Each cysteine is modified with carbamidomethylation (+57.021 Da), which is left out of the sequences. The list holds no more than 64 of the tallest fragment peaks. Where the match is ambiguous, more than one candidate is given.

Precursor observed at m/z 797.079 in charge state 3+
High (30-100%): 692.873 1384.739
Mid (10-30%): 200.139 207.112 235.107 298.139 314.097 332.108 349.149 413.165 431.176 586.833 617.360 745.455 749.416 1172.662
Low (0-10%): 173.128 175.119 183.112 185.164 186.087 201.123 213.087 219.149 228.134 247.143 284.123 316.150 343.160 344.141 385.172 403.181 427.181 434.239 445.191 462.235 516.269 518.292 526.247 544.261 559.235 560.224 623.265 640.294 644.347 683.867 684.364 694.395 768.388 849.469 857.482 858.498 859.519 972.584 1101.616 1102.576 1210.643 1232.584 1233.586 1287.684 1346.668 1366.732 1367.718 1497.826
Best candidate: YANLDDTVIPDAENLKVTLER
Posterior probability: 99%
Mods: none
Chemical formula: C104H169N27O37
Share of listed intensity explained: 86%
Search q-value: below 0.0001
Protein: 2,3-bisphosphoglycerate-dependent phosphoglycerate mutase (gpmA, P59161)
Location: 138-158
Measured neutral mass: 2388.215 Da
Order not fixed by the main ion series: Y1-A2, T7-V8, N14-L15, T18-E20
Marked peaks: 173.128 internal TV-CO; 175.119 y1+; 183.112 internal TV-H2O; 186.087 internal AN; 200.139 internal NL-CO; 201.123 internal TV; 207.112 a2+; 213.087 internal PD; 228.134 internal NL; 235.107 b2+; 284.123 internal PDA; 298.139 internal DTV-H2O; 314.097 internal DDT-H2O; 316.150 internal DTV; 332.108 internal DDT; 343.160 internal NLD; 349.149 b3+; 413.165 internal PDAE; 431.176 internal DDTV; 434.239 a4+; 445.191 internal LDDT; 462.235 b4+; 518.292 y4+; 586.833 y10++; 617.360 y5+; 640.294 internal PDAENL; 644.347 y11++; 683.867 y12-H2O++; 684.364 y12-NH3++; 692.873 y12++; 745.455 y6+; 749.416 y13++; 849.469 y15++; 972.584 y8+; 1101.616 y9+; 1172.662 y10+; 1287.684 y11+; 1366.732 y12-H2O+; 1367.718 y12-NH3+; 1384.739 y12+; 1497.826 y13+

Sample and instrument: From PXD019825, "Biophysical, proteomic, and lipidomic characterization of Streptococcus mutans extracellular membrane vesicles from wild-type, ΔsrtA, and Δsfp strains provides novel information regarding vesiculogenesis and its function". The origin of the sample is Streptococcus mutans serotype C. Conditions of this sample: material: cytoplasmic membrane; medium: Terleckyj defined medium; genotype: sfp deletion. Digested with trypsin. Acquisition was done on Q Exactive HF.